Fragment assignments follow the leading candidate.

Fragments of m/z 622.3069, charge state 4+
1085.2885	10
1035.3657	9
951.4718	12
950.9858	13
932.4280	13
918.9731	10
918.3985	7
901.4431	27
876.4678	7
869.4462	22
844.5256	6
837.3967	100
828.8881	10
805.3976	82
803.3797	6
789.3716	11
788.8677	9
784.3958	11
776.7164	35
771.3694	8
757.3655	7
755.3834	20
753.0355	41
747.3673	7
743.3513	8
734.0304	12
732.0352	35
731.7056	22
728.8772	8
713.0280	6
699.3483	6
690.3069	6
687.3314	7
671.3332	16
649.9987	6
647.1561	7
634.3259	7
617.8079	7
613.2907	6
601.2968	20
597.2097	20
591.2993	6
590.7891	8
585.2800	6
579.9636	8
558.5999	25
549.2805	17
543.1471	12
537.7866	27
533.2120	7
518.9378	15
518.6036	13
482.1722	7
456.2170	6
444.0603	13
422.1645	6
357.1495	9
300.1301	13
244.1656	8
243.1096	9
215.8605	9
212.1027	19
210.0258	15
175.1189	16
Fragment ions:
175.1189 y1 +R
549.2805 y10^2
788.8677 y14^2
837.3967 y15^2 +P
558.5999 y15^3
901.4431 y16^2 +K
601.2968 y16^3
950.9858 y17^2 +V
634.3259 y17^3
734.0304 y20^3 +GNQ
753.0355 y21^3 +G
776.7164 y22^3 +A
771.3694 b23^3
805.3976 y15-CH4SO^2
828.8881 y15-NH3^2
869.4462 y16-CH4SO^2
918.9731 y17-CH4SO^2
212.1027 b3-H2O
743.3513 b16-H2O^2
617.8079 precursor-H2O^4
300.1301 GNQ internal
357.1495 GGNQ internal
789.3716 y14^2 13C
Peptide candidates: {"ASAGGNQVKPGFQM[Oxidation]GGGFRTPSYR": "90%"}
Modifications: oxidation on M14; Monoisotopic mass: 2485.1921 Da; Precursor error: +2.6 ppm; Matched intensity: 54%; Bond coverage: 9 of 23; Protein match: Manganese stabilising protein (PsbO, D8LG03); Residues: 205-228; Protein's organism: Ectocarpus siliculosus

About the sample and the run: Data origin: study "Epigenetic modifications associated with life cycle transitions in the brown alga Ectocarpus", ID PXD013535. Derived from Ectocarpus siliculosus. Sample conditions: strain: Ec32; material: histones from isolated nuclei; extract: acid-extracted histones, SDS-PAGE gel band, protease digest. Cleaved with trypsin. The instrument was Q Exactive HF-X, and the fragmentation method was HCD.